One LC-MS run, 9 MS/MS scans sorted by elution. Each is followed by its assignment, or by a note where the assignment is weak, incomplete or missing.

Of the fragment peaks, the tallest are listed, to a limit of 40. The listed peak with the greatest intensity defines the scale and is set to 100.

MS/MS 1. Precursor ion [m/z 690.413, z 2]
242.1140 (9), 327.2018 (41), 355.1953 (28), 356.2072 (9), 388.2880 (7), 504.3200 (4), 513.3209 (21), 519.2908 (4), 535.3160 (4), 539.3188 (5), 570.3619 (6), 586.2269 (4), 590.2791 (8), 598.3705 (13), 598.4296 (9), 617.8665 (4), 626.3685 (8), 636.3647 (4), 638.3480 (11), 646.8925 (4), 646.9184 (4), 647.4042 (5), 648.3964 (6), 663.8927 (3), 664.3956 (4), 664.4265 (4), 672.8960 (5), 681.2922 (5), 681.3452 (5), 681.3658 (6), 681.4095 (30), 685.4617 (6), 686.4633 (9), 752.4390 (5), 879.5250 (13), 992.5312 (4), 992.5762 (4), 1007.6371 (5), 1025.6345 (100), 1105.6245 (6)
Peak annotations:
242.11,b3
327.20,a4
355.20,b4
388.29,y3
504.32,y9-H2O 2+
513.32,y9 2+
598.37,y11 2+
598.43,y5
638.35,PDKSPI internal
646.89,y12 2+
681.41,parent-H2O 2+
685.46,y6
992.53,b10
1007.64,y9-H2O
1025.63,y9
1105.62,b11
Best hit: SPGIPDKSPIIKK (confidence 99%)
Calculated monoisotopic mass: 1378.8184 Da
Intensity explained: 69%
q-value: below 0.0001

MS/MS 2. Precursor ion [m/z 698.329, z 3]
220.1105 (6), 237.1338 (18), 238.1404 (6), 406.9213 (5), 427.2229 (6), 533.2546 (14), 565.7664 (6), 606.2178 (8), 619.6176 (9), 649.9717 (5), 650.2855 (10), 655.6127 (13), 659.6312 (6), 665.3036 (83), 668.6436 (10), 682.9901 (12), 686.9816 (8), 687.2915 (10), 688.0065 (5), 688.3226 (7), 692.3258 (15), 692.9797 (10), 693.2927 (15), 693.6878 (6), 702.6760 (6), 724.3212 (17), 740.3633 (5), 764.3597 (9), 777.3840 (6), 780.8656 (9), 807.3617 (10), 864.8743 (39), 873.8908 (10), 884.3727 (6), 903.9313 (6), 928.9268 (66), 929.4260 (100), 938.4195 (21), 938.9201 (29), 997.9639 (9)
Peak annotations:
237.13,b2
533.25,y5
565.77,b9 2+
619.62,y15 3+
650.29,b10-NH3 2+
665.30,y16 3+
692.33,parent-H2O 3+
724.32,b11 2+
777.38,y7
780.87,b12 2+
807.36,y13 2+
864.87,y14 2+
873.89,b14 2+
928.93,y15 2+
929.43,b15-H2O 2+
938.42,b15 2+
938.92,b15 2+ isotope
Best hit: VHKDSERDYWMIADEAK (confidence 99%)
Calculated monoisotopic mass: 2091.9684 Da
Intensity explained: 72%
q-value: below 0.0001

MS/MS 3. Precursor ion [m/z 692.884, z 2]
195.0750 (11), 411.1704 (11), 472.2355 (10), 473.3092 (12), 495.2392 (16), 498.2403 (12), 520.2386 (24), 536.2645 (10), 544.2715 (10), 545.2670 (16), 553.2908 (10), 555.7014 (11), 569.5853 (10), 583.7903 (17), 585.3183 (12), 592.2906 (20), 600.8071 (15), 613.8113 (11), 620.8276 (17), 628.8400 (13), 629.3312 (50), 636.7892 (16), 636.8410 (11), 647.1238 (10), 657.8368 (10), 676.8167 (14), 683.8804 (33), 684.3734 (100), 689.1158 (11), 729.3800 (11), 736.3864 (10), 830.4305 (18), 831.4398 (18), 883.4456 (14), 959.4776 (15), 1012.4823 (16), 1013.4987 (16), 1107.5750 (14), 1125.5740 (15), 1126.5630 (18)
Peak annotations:
498.24,b9-NH3 2+
628.84,y11 2+
683.88,parent-H2O 2+
684.37,parent-NH3 2+
736.39,b7-H2O
883.45,b8
1012.48,b9
1107.58,b10-H2O
1125.57,b10
Best hit: KPTNAELEEIIK (confidence 90%)
Calculated monoisotopic mass: 1383.7609 Da
Intensity explained: 33%
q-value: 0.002

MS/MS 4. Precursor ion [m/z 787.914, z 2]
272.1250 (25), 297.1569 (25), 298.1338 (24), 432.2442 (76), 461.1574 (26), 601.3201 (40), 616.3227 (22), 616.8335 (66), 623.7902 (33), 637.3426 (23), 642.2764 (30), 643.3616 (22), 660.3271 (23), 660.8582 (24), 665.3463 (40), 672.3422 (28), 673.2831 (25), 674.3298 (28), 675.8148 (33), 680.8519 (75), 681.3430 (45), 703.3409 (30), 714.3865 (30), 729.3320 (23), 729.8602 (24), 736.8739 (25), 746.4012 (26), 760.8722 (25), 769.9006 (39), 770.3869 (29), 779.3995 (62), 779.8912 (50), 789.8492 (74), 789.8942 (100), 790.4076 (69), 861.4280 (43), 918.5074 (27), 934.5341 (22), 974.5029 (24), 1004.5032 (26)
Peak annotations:
272.13,DGV internal
432.24,y4
601.32,b5
616.32,y11 2+
672.34,y12-NH3 2+
680.85,y12 2+
779.40,parent-NH3 2+
861.43,y8
974.50,y9
Best hit: TIEKELSNLDGVEK (confidence 90%)
Calculated monoisotopic mass: 1573.8199 Da
Intensity explained: 27%
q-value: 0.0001

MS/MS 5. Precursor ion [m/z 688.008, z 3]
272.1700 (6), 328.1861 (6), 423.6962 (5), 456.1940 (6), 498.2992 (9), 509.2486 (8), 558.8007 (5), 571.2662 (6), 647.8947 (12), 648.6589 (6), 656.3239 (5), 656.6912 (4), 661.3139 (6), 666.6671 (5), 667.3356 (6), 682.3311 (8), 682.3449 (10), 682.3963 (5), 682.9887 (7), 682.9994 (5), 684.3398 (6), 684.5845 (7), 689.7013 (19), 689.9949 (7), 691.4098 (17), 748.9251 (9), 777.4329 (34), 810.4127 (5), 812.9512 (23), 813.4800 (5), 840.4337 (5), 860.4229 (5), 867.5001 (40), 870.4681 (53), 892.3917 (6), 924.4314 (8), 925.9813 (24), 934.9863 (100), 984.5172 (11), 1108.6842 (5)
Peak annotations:
456.19,b9-NH3 2+
509.25,b5
558.80,y9-H2O 2+
682.33,parent-NH3 3+
Best hit: HASNVM[Oxidation]NSAQNIEDIFKK (confidence 60%)

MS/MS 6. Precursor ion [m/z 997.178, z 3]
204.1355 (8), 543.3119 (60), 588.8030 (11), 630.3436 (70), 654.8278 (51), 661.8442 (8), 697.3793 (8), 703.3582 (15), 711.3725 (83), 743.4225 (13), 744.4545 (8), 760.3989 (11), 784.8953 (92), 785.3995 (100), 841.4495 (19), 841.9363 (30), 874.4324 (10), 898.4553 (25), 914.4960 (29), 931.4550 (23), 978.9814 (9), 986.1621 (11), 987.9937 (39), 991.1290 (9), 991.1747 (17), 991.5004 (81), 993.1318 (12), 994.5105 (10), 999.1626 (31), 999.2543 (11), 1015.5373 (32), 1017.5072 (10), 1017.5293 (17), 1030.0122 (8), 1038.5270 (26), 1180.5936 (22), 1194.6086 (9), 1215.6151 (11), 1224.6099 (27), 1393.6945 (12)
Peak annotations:
204.14,y2
543.31,y5
588.80,b12-H2O 2+
630.34,y6
654.83,b13 2+
711.37,b14 2+
743.42,y7
784.90,y15 2+
785.40,y15 2+ isotope
841.45,y16 2+
874.43,b17 2+
898.46,y17 2+
914.50,y9
931.46,b18 2+
978.98,b19-H2O 2+
987.99,b19 2+
991.17,parent-H2O 3+
991.50,parent-NH3 3+
1015.54,y10
1030.01,b20-NH3 2+
1038.53,b20 2+
1180.59,b23 2+
1194.61,b12
1393.69,b27 2+
Best hit: GVTTNDGHVISINLPDNNLTGNISPEIGK (confidence 90%)
Calculated monoisotopic mass: 2988.5152 Da
Intensity explained: 79%
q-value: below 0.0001

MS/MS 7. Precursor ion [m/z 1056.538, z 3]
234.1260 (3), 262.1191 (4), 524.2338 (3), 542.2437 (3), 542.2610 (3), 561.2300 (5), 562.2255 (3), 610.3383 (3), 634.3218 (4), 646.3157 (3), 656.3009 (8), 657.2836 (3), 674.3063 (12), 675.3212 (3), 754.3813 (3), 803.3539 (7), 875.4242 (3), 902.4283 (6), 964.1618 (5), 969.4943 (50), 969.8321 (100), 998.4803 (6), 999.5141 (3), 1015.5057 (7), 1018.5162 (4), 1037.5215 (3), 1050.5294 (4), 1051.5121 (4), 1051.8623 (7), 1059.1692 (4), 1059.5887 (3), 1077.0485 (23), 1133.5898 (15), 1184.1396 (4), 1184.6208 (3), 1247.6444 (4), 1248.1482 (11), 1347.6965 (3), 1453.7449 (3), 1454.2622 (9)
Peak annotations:
234.13,a2
262.12,b2
542.24,PDSIE internal
561.23,b5
610.34,y11 2+
646.32,a6
656.30,b6-H2O
657.28,b6-NH3
674.31,b6
803.35,b7
902.43,b8
969.49,y26 3+
969.83,y26 3+ isotope
998.48,b9-NH3
1015.51,b9
1018.52,y27 3+
1050.53,parent-H2O 3+
1077.05,y19 2+
1133.59,y20 2+
1247.64,y22 2+
1347.70,y24 2+
1453.74,y26 2+
Best hit: NFPDSIEVIPELANDFFKNPTSTLVTMK (confidence 90%)
Calculated monoisotopic mass: 3166.5897 Da
Intensity explained: 78%
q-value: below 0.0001

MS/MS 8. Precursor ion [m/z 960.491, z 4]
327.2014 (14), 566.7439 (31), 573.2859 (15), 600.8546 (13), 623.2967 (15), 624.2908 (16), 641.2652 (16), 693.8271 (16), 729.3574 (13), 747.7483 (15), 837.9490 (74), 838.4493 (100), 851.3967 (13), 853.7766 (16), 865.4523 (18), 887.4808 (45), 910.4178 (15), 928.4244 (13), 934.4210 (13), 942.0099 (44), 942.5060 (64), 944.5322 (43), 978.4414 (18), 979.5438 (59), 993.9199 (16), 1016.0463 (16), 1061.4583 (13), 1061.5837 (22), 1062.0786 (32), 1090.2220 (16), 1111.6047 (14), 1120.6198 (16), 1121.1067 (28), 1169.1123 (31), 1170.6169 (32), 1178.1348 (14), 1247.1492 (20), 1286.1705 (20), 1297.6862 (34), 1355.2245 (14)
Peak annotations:
327.20,b3
600.85,y10 2+
837.95,y14 2+
838.45,y14 2+ isotope
865.45,y23 3+
887.48,y15 2+
979.54,y17 2+
1061.46,b9
1111.60,y19 2+
1169.11,y20 2+
1247.15,y22 2+
1297.69,y23 2+
Best hit: NLVDMLDEMAITGVDTYAIVPEFTPEETKLIDKK (confidence 90%)
Calculated monoisotopic mass: 3837.9308 Da
Intensity explained: 42%
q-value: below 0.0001

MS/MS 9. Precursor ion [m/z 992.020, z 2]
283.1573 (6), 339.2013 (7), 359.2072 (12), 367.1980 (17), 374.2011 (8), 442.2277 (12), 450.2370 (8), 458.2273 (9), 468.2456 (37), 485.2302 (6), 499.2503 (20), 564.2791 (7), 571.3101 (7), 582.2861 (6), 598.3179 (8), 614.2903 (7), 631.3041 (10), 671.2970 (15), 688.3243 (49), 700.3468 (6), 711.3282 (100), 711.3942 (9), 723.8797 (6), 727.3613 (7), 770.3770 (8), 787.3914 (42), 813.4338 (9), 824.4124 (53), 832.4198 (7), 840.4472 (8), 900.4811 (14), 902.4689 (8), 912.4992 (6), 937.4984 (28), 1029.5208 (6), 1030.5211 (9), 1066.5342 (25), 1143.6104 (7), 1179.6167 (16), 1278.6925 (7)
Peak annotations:
367.20,b4-NH3
374.20,y4
458.23,ITNE internal
468.25,b5-NH3
485.23,y5-H2O
582.29,b6-NH3
631.30,y7
671.30,y8-NH3
688.32,y8
711.33,b7-NH3
787.39,y9
824.41,b8-NH3
900.48,y10
937.50,b9-NH3
1029.52,y11
1066.53,b10-NH3
1179.62,b11-NH3
1278.69,b12-NH3
Best hit: QAAITNEILEIVGGAEALNG (confidence 90%)
Calculated monoisotopic mass: 1982.0320 Da
Intensity explained: 71%
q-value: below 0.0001

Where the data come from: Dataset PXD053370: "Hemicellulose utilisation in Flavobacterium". The sample material stems from Flavobacterium sp. F52. Experimental condition: strain: DSM2064 (UW101); material: whole cells; medium: minimal A medium with glucose. enzyme=trypsin. Run on Orbitrap Fusion.